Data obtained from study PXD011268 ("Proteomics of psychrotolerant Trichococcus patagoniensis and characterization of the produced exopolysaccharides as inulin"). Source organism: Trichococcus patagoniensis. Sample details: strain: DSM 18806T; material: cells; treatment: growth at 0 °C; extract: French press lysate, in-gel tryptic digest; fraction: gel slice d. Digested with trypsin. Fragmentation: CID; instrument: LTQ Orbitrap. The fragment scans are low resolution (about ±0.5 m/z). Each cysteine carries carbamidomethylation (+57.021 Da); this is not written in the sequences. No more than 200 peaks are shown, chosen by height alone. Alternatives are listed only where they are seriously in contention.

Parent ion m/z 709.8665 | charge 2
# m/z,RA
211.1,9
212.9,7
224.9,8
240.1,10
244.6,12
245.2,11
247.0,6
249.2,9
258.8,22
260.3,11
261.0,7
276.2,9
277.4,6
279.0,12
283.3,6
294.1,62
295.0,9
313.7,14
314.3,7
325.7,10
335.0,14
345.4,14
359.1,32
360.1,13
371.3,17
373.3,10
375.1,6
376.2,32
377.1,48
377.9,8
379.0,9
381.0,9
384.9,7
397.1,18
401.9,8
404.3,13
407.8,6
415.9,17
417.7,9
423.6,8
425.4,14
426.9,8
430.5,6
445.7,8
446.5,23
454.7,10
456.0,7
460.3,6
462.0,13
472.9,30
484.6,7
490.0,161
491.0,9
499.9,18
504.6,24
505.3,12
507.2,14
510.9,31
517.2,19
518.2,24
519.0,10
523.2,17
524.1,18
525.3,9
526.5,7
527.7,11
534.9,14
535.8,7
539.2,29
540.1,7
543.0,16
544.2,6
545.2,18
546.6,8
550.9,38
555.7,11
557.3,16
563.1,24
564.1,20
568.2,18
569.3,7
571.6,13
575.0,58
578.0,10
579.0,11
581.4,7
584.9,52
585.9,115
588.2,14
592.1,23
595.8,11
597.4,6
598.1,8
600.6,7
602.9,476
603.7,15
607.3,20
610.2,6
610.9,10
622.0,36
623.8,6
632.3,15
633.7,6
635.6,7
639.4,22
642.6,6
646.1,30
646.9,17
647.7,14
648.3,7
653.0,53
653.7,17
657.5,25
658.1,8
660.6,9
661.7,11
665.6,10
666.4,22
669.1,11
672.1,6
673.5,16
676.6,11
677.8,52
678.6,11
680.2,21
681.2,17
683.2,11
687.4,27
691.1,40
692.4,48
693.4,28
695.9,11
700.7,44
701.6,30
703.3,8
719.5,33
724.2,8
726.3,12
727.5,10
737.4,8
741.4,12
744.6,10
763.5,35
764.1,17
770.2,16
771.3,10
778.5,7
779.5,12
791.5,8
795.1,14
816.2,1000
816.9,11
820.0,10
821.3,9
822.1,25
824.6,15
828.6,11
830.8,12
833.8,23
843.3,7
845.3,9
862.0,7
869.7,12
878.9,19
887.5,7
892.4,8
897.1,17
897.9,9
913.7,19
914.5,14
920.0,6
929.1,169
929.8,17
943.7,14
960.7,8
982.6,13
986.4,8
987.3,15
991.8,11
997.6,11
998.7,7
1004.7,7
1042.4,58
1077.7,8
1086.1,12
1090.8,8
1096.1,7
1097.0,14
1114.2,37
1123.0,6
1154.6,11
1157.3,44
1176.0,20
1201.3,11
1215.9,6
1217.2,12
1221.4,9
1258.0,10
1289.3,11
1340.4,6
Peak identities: 816.2: y8+, 929.1: y9+ +I, 1042.4: y10+ +L, 1157.3: y11+ +D, 377.1: b3+ +M(+15.99)ND, 490.0: b4+ +L, 602.9: b5+ +I, 1114.2: b10+, 359.1: b3-H2O+, 472.9: b4-NH3+, 585.9: b5-NH3+, 575.0: a5+, 700.7: p-H2O++, 491.0: b4+ 13C
Best candidate: M(+15.99)NDLIPDVTVTGK
P(correct): 0.99
Chemical formula: C60H103N15O22S | Share of listed intensity explained: 47% | Species: Trichococcus patagoniensis | Measured neutral mass: 1417.718 Da | Order taken from the database: M1-N2, P6-V10, T11-K13